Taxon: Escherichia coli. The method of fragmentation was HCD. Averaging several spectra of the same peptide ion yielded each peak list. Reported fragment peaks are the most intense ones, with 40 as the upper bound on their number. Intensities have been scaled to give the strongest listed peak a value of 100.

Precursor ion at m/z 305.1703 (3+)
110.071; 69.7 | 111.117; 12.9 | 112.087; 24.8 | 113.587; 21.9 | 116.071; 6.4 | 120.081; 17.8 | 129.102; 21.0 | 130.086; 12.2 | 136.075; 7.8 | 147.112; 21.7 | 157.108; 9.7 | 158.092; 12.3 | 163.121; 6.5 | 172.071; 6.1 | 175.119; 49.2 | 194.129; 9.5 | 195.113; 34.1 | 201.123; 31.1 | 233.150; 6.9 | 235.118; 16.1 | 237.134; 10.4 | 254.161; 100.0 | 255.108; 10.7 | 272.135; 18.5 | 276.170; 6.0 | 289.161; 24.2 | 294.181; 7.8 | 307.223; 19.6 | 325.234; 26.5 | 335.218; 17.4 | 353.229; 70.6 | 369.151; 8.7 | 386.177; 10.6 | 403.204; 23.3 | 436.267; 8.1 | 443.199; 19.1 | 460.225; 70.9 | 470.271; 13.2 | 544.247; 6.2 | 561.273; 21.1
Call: RPVTGNNR
Confidence: very high, 99%
Elemental formula: C36H64N16O12
Theoretical neutral mass: 912.4890 Da
Share of listed intensity explained: 63%
Backbone bonds with an ion: 6 of 7
Source protein: Large ribosomal subunit protein bL28 (rpmB, P0A7M2)
Residues: 11-18
Matched peaks: 112.087 (immonium R-17); 157.108 (y1-18); 158.092 (y1-17); 172.071 (int. GN); 175.119 (y1); 201.123 (int. VT); 237.134 (b2-17); 254.161 (b2); 272.135 (y2-17); 289.161 (y2); 325.234 (a3); 335.218 (b3-18); 353.229 (b3); 386.177 (y3-17); 403.204 (y3); 436.267 (b4-18); 443.199 (y4-17); 460.225 (y4); 544.247 (y5-17); 561.273 (y5)